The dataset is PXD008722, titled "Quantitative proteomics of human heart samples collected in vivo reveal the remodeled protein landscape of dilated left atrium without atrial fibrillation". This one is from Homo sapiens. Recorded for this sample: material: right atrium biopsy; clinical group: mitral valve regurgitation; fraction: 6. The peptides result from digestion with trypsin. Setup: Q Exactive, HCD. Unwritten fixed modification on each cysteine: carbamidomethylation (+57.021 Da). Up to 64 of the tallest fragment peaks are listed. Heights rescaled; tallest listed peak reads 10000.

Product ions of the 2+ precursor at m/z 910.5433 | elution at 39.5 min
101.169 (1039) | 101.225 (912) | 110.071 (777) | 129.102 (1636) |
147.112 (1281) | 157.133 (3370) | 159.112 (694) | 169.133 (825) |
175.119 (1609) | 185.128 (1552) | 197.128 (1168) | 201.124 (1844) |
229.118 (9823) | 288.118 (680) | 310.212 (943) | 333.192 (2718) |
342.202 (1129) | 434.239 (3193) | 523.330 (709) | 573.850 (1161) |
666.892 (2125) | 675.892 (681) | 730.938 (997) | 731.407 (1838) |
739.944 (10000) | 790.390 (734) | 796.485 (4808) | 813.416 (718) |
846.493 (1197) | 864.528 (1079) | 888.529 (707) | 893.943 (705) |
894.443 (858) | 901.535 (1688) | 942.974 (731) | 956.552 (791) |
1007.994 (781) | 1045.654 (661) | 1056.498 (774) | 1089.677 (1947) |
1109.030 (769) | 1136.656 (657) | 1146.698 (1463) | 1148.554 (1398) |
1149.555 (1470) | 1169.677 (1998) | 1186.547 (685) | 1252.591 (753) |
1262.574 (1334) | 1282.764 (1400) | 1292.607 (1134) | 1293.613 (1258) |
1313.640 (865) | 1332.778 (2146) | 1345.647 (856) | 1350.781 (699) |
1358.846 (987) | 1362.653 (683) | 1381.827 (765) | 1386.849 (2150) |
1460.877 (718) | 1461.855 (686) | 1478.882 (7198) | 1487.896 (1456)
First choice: VEIPVLGRPKPTVTWK
Confidence: very high
Elemental formula: C86H142N22O21
Calculated monoisotopic mass: 1819.0720 Da
Intensity explained: 63%
Cleavages seen: 10 of 15
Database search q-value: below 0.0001
Observed mass: 1819.072 Da
Order taken from the database: V1-E2, G7-R8, P9-K10, P11-V13
Peak labels: 129.102 y1-H2O, 147.112 y1, 169.133 internal PV-CO, 197.128 internal PV, 201.124 a2, 229.118 b2, 310.212 internal IPV, 333.192 y2, 342.202 b3, 434.239 y3, 523.330 internal PVLGR, 730.938 y13-H2O^2, 731.407 y6, 739.944 y13^2, 796.485 y14^2, 864.528 b8, 901.535 p-H2O^2, 956.552 y8, 1089.677 b10, 1169.677 y10, 1282.764 y11, 1358.846 a13, 1381.827 y12, 1386.849 b13, 1460.877 y13-H2O, 1461.855 y13-NH3, 1478.882 y13, 1487.896 b14